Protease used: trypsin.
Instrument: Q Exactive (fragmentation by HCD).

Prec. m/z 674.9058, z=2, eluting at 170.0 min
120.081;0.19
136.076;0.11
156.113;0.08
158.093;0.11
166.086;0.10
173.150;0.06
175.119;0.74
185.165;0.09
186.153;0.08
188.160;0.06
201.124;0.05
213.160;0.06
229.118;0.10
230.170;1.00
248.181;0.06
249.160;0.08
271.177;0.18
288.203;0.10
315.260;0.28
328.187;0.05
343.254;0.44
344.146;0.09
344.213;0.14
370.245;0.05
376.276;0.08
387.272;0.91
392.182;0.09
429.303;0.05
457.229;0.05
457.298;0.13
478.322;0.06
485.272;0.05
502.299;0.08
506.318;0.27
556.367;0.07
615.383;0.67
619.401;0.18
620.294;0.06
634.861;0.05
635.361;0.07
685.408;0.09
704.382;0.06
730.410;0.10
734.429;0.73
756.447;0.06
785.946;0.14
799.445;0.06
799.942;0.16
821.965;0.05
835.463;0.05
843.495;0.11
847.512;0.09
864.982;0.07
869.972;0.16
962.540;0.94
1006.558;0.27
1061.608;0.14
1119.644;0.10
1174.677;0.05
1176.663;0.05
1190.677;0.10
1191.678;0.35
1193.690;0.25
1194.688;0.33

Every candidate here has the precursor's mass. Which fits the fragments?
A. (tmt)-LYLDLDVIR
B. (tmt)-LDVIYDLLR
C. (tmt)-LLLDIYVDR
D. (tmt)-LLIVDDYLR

Option A.

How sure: 99%
Annotated peaks: 175.119 is y1, 288.203 is y2, 387.272 is y3, 502.299 is y4, 615.383 is y5, 730.410 is y6, 843.495 is y7, 1006.558 is y8, 343.254 is b1, 506.318 is b2, 619.401 is b3, 734.429 is b4, 847.512 is b5, 962.540 is b6, 1061.608 is b7, 158.093 is y1-NH3, 271.177 is y2-NH3, 370.245 is y3-NH3, 485.272 is y4-NH3, 315.260 is a1, 478.322 is a2, 185.165 is int VI-CO, 201.124 is int LD-CO, 213.160 is int VI, 229.118 is int LD, 328.187 is int LDV, 344.146 is int DLD, 392.182 is int YLD, 457.229 is int LDLD, 136.076 is imm Y, 230.170 is intact tag